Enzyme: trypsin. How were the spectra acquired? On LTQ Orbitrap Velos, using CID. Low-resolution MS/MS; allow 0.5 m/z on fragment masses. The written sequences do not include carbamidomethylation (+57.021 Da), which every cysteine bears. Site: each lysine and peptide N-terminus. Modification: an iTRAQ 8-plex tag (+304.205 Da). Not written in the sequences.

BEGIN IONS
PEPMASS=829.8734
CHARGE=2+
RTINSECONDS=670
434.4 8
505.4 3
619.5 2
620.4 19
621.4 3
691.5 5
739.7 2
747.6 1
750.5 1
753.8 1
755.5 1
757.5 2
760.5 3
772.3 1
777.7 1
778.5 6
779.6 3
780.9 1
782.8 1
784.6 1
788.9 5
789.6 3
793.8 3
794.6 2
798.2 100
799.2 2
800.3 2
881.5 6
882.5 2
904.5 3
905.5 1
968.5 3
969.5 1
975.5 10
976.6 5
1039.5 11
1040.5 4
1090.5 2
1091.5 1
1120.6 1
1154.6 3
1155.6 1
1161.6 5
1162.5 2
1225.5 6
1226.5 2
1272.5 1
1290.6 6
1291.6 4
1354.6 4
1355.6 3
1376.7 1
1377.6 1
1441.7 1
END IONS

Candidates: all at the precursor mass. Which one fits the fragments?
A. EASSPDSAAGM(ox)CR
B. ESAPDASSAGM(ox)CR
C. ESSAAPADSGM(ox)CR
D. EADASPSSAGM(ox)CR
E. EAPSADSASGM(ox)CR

Candidate D: EADASPSSAGM(ox)CR. In terms of matched b and y ions, the counts are 5 for A, 4 for B, 4 for C, 12 for D and 7 for E.

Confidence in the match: 99%
Fragment ions: 881.5 = y8, 968.5 = y9, 1039.5 = y10, 1154.6 = y11, 1225.5 = y12, 434.4 = b1, 505.4 = b2, 620.4 = b3, 691.5 = b4, 778.5 = b5, 760.5 = b5-H2O, 621.4 = b3 isotope, 779.6 = b5 isotope, 882.5 = y8 isotope, 969.5 = y9 isotope, 1040.5 = y10 isotope, 1155.6 = y11 isotope, 1226.5 = y12 isotope